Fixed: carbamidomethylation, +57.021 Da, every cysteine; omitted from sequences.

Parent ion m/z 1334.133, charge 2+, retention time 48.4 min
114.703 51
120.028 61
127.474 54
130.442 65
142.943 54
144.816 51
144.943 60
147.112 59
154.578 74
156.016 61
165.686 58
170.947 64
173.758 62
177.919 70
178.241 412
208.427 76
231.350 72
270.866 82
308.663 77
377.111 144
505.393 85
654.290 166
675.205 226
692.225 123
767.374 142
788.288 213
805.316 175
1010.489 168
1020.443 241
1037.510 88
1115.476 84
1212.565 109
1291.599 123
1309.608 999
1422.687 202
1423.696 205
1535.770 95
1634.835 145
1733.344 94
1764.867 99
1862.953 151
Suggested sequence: CSESNNIVEVIIPSDKDLCGFE(+14.02)K
Est. probability: 0.85
Monoisotopic mass: 2666.2568 Da
Intensity explained: 63%
Cleavages seen: 12 of 22
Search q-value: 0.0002
Species: Prevotella intermedia
Identified fragments:
- y11, 1309.608
- b6-NH3, 675.205
- b7-NH3, 788.288
- y12 M+1, 1423.696
- y12, 1422.687
- b7, 805.316
- y8, 1010.489
- y5, 654.290
- y16, 1862.953
- y14, 1634.835
- b3, 377.111
- y6, 767.374
- b6, 692.225
- y11-H2O, 1291.599
- y10, 1212.565
- y13, 1535.770
- b10-NH3, 1115.476
- y1, 147.112

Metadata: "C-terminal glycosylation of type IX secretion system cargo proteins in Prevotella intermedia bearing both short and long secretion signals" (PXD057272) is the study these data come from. Source organism: Prevotella intermedia ATCC 25611 = DSM 20706. Conditions of this sample: strain: ATCC 25611; medium: brain-heart infusion and tryptic soy broth with hemin, vitamin K and cysteine; time: 24 h growth. Digestion protease: trypsin. Data were collected on Orbitrap Fusion Lumos.